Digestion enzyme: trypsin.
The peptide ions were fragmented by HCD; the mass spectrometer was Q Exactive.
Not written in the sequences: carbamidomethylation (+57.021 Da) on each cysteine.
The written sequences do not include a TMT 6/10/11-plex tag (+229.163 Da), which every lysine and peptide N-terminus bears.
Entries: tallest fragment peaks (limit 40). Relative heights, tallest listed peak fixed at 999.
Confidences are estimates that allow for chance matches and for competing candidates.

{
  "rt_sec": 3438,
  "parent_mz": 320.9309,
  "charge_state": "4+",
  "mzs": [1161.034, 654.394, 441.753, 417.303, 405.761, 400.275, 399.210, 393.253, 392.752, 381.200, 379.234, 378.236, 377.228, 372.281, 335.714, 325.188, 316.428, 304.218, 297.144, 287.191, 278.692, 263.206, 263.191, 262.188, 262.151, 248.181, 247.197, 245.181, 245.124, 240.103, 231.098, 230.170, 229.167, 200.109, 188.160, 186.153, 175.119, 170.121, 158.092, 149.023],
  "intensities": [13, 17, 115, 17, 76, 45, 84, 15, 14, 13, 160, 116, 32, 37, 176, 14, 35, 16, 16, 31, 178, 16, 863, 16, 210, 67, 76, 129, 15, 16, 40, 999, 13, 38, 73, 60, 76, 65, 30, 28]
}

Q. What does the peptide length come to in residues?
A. The peptide has 9 residues.

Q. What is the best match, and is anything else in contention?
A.
* GIRNPDHSR (very strong, 99%)

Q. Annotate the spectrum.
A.
| m/z | ion |
|---|---|
| 230.170 | whole tag |
| 262.151 | y2 |
| 278.692 | b3++ |
| 335.714 | b4++ |
| 441.753 | b6++ |
| 399.210 | y3 |
| 175.119 | y1 |
| 400.275 | b2 |
| 200.109 | y3++ |
| 372.281 | a2 |
| 316.428 | prec-H2O++++ |
| 287.191 | b1 |
| 158.092 | y1-NH3 |
| 297.144 | y5-H2O++ |
| 245.124 | y2-NH3 |
| 381.200 | y3-H2O |

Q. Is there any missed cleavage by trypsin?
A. The missed-cleavage count is 1, with no cut after R3.

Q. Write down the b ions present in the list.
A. b1, b2, b3, b4 and b6.